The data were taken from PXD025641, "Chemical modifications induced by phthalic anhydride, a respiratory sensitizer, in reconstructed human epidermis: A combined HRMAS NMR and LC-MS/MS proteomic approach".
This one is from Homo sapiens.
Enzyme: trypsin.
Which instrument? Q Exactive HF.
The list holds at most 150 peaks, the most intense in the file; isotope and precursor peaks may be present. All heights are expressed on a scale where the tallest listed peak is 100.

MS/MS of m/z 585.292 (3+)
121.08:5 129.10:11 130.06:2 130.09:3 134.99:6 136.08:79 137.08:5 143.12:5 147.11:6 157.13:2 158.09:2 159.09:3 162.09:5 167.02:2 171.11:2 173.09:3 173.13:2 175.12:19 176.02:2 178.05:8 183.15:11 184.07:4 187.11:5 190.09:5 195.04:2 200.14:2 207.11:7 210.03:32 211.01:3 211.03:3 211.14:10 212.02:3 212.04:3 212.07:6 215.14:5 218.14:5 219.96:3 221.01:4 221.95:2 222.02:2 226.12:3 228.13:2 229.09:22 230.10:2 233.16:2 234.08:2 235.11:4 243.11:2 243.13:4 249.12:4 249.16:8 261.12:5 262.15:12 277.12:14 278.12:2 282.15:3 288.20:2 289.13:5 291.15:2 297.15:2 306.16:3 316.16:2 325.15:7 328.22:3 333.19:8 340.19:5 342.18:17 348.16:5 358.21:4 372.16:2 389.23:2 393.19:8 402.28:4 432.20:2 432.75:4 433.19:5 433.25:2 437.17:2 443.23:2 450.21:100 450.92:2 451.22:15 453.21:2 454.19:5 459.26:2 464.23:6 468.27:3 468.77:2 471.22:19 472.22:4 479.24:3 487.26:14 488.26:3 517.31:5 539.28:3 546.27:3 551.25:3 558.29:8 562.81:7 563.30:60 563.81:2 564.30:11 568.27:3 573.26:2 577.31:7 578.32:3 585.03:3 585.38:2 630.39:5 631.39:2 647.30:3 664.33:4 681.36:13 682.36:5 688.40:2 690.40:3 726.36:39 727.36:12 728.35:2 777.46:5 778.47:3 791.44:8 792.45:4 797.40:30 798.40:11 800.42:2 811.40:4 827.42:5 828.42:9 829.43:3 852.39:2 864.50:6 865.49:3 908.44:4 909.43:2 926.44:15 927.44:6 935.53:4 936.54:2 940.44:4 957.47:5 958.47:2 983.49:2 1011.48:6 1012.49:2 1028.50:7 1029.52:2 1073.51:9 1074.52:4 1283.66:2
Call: NNLEPLFEAYLGSMR
Probability correct: 99%
Modified residues: none; Intensity explained: 68%; Cleavages seen: 13 of 14; Protein: Keratin, type II cytoskeletal 79 (KRT79, Q5XKE5); Protein positions: 189-203; Protein's organism: Homo sapiens; Precursor neutral mass: 1752.854 Da; Order not fixed by the main ion series: none
Peak annotations:
y1 175.12
y2 306.16
y3 393.19
y4 450.21
y5 563.30
y5²⁺ 282.15
y6 726.36
y7 797.40
y8 926.44
y9 1073.51
y11 1283.66
b2 229.09
b3 342.18
b4 471.22
b5 568.27
b6 681.36
b7 828.42
b8 957.47
b9 1028.50
y1-NH3 158.09
y2-NH3 289.13
y4-H2O 432.20
y4-NH3 433.19
y5-NH3 546.27
b2-NH3 212.07
b3-NH3 325.15
b4-H2O 453.21
b4-NH3 454.19
b5-NH3 551.25
b6-NH3 664.33
b7-NH3 811.40
b8-NH3 940.44
b9-NH3 1011.48
a4 443.23
int LG-CO 143.12
int LG 171.11
int PL-CO 183.15
int NL-CO 200.14
int AY-CO 207.11
int PL 211.14
int LE-CO 215.14
int NL 228.13
int AY 235.11
int LE 243.13
int FE-CO 249.12
int FE 277.12
int LEP 340.19
int FEA 348.16
int PLF 358.21
int EPLF 487.26
int PLFEA 558.29
imm. Y 136.08
imm. Y M+1 137.08
b2 M+1 230.10
int FE M+1 278.12
y4 M+1 451.22
b4 M+1 472.22
int EPLF M+1 488.26
y5 M+1 564.30
b6 M+1 682.36
y6 M+1 727.36
y7 M+1 798.40
b7 M+1 829.43
y8 M+1 927.44
b9 M+1 1029.52
y9 M+1 1074.52